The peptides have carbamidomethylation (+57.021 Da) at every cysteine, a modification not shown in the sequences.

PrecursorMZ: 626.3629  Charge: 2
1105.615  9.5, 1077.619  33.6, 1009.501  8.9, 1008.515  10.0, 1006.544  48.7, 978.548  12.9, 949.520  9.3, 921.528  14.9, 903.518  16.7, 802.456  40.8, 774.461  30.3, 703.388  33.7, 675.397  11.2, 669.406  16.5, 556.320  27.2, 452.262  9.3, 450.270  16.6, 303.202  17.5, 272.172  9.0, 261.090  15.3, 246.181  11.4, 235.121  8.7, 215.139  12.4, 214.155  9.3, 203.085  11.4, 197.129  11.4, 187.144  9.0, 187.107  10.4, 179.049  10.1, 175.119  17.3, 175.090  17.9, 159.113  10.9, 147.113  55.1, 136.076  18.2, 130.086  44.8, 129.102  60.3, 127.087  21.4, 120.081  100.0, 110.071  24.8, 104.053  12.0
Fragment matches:
147.113	y1
246.181	y2
303.202	y3
450.270	y4
556.320	b5
703.388	b6
802.456	b7
949.520	b8
1006.544	b9
1105.615	b10
129.102	y1-H2O
130.086	y1-NH3
452.262	b4-NH3
675.397	a6
774.461	a7
921.528	a8
978.548	a9
1077.619	a10
120.081	immonium F
Peptide: RLAQSFVFGVK (confidence 99%)
Formula: C59H94N16O14
Theoretical neutral mass: 1250.7135 Da
Error: -1.8 ppm
Bonds covered: 6 of 10
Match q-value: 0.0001
Source protein: UDP-galactopyranose mutase (NCU01824, Q1K582)
Position in protein: 494-504
Observed mass: 1250.711 Da

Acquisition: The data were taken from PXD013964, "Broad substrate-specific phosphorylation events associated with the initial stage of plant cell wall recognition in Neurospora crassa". Material from Neurospora crassa was analysed. Recorded for this sample: strain: FGSC 2489; genotype: wild type; medium: Vogel's salts, pre-grown on 2% sucrose; treatment: glucomannodextrins; dose: 2 mM; time: 2 minute. Peptides were generated by digestion with trypsin. Instrument: Q Exactive.